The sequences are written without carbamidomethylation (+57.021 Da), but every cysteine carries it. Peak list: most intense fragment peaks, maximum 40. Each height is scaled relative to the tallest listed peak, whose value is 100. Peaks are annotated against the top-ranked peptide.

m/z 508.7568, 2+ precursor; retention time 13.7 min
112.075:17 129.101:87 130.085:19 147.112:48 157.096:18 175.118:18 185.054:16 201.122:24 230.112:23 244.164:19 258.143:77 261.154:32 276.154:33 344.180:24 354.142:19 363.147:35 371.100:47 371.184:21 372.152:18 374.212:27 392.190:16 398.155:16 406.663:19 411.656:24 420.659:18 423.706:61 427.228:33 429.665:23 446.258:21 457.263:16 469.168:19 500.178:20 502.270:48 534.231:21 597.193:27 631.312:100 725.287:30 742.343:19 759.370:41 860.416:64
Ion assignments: 175.118 y1 +R; 374.212 y3 +AQ; 502.270 y4 +Q; 631.312 y5 +E; 759.370 y6 +Q; 860.416 y7 +T; 157.096 b2 +GV; 258.143 b3 +T; 742.343 y6-NH3; 371.184 y6-H2O++; 129.101 a2; 201.122 int. VT; 230.112 int. TQ
Plausible peptides:
* GVTQEQAQR 99%
Monoisotopic mass: 1015.5047 Da; Error: -5.5 ppm; Matched intensity: 45%; Bond coverage: 6 of 8; Neutral mass: 1015.499 Da; Order not fixed by the main ion series: G1-V2, A7-Q8

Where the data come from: Proteolysis was carried out with trypsin. The peptide ions were fragmented by HCD; the mass spectrometer was Orbitrap Fusion Lumos.